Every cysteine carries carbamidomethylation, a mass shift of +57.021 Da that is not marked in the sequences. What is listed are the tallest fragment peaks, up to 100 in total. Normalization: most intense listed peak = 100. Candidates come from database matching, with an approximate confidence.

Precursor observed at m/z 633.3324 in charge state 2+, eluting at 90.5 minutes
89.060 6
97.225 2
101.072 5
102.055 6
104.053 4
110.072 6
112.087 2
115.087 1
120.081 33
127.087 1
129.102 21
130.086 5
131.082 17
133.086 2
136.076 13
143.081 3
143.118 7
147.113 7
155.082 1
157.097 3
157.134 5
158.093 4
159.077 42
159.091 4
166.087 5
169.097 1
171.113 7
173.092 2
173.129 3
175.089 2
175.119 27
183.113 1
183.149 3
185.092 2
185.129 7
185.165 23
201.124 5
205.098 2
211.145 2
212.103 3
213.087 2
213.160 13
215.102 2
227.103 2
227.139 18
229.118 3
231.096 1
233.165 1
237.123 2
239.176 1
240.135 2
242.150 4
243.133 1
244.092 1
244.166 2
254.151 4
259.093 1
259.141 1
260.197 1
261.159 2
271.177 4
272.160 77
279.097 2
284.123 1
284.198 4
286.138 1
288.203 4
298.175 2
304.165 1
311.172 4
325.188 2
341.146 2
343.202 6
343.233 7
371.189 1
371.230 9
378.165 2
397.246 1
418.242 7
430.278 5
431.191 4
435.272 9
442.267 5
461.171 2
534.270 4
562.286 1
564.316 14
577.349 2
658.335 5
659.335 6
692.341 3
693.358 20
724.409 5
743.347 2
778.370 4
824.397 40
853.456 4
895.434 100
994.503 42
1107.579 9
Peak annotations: 175.119 y1 +R; 288.203 y2 +L; 435.272 y3 +F; 564.316 y4 +E; 693.358 y5 +E; 824.397 y6 +M; 895.434 y7 +A; 994.503 y8 +V; 1107.579 y9 +L; 159.077 b2 +SA; 272.160 b3 +L; 371.230 b4 +V; 442.267 b5 +A; 158.093 y1-NH3; 271.177 y2-NH3; 418.242 y3-NH3; 254.151 b3-H2O; 131.082 a2; 244.166 a3; 343.233 a4; 143.118 int VA-CO; 157.134 int AL-CO; 171.113 int VA; 185.129 int AL; 185.165 int LV-CO; 213.160 int LV; 231.096 int EE-CO; 233.165 int FL-CO; 259.093 int EE; 261.159 int FL; 284.198 int ALV; 461.171 int AMEE; 102.055 imm E; 104.053 imm M; 112.087 imm R-NH3; 120.081 imm F
Ranked matches:
1) SALVAMEEFLR: firm
Modifications: none; Error: +1.3 ppm; Share of listed intensity explained: 72%; Bonds covered: 9 of 10; Organism: Myxococcus xanthus; Residues the ladder does not order: S1-A2

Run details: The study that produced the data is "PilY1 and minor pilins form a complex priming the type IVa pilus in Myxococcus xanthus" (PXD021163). The sample derives from Myxococcus xanthus DK 1622. The sample: strain: DK1622 derivative. Enzyme: trypsin. The instrument used was Q Exactive.